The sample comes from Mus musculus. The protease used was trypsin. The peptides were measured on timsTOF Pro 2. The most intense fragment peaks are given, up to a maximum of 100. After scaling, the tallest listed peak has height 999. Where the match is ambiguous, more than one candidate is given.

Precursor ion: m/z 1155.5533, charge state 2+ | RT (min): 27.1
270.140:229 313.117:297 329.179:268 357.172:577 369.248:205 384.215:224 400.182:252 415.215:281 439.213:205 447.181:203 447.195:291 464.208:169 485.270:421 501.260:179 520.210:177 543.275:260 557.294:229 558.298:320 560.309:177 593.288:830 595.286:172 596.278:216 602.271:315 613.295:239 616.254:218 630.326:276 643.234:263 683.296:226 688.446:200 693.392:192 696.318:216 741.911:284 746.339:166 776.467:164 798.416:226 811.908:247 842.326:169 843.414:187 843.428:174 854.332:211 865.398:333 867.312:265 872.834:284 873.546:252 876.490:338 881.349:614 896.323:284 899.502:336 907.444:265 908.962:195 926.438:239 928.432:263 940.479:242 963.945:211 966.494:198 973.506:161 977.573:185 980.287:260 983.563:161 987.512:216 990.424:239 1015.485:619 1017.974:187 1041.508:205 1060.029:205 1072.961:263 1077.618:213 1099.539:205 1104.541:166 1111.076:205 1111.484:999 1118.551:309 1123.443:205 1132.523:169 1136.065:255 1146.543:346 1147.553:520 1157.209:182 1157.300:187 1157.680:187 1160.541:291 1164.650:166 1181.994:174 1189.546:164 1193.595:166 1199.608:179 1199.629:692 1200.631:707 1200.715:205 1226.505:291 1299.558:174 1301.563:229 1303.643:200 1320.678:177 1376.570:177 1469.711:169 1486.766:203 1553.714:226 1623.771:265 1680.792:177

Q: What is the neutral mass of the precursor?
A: Mass (neutral) 2309.092 Da, computed as (m/z − 1.00728) × 2.

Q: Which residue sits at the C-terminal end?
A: It is lysine (K).

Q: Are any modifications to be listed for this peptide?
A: Yes, the peptide is modified: carbamidomethylation on C14.

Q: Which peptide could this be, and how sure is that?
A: DIQVSSGGVLKDPC(cam)FNPGYEK
Conf.: 0.99

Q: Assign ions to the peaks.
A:
mz,ion
439.213,y3
593.288,y5
1111.484,y9
1226.505,y10
1623.771,y14
1680.792,y15
357.172,b3
543.275,b5
843.414,b9
1199.629,b12
1017.974,b19²⁺
329.179,a3
1146.543,precursor-H2O²⁺
447.181,internal PGYE
616.254,internal PC(cam)FNP
1200.631,b12 M+1

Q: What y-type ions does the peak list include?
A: y3, y5, y9, y10, y14 and y15.

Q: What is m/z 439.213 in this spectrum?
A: Assignment for m/z 439.213: y3, i.e. the last 3 residues (YEK), charge 1+.

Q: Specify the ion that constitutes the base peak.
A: mz=1111.484; ion=y9; description=the last 9 residues (PCFNPGYEK), charge 1+

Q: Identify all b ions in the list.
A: b3, b5, b9, b12 and b19.